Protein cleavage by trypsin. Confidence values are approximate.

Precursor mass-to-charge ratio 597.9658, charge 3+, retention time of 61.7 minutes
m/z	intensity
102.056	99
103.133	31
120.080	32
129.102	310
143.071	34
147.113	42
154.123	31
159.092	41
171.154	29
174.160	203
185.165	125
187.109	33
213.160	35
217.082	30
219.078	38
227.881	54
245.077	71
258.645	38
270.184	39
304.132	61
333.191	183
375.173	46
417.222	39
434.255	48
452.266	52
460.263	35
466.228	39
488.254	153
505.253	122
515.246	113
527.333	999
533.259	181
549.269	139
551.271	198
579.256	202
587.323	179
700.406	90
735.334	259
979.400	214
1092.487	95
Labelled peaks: [(102.06, "E immonium"), (129.10, "y1-H2O"), (147.11, "y1"), (159.09, "W immonium"), (185.17, "a2"), (213.16, "b2"), (270.18, "b3"), (304.13, "internal GVM[+15.9949]"), (333.19, "y2"), (375.17, "internal GVM[+15.9949]A"), (549.27, "y4"), (587.32, "b6"), (700.41, "b7"), (735.33, "y6"), (979.40, "y8"), (1092.49, "y9")]
Top hit: VLGVM[+15.9949]ALLDEGETDWK (0.99)
Modifications: oxidation on M5
Elemental formula: C79H126N18O27S
Theoretical neutral mass: 1790.8761 Da
Precursor mass error: -0.3 ppm
Share of listed intensity explained: 41%
Bond coverage: 9 of 15
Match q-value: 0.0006
Neutral mass: 1790.876 Da
Residues whose order the peaks leave open: V1-L2, V4-A6, D9-E10, G11-E12, T13-D14